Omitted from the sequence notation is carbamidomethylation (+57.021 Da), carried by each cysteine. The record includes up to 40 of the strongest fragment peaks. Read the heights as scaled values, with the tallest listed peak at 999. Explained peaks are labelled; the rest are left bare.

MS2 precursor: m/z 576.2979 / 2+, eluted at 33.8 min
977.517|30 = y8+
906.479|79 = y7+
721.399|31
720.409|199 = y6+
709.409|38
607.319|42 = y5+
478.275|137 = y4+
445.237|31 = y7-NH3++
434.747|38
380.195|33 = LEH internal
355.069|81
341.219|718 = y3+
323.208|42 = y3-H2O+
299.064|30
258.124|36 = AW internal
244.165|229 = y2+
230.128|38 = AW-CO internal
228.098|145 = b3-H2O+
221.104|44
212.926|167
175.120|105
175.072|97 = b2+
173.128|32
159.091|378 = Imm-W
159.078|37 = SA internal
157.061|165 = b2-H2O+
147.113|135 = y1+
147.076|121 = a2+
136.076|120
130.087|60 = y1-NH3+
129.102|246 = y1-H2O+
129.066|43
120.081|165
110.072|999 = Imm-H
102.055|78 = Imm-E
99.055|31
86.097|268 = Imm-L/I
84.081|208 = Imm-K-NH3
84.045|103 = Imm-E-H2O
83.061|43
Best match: SSAWLEHPPK
Posterior probability: 99%
PTMs: none; Chemical formula: C53H78N14O15; Error: +3.6 ppm; Bond coverage: 8 of 9; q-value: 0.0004; Protein's organism: Dreissena polymorpha; Precursor neutral mass: 1150.581 Da

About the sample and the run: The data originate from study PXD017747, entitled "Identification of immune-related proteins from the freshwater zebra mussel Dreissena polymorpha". Sample from Dreissena polymorpha. The proteins underwent trypsin digestion. Source instrument: Q Exactive HF.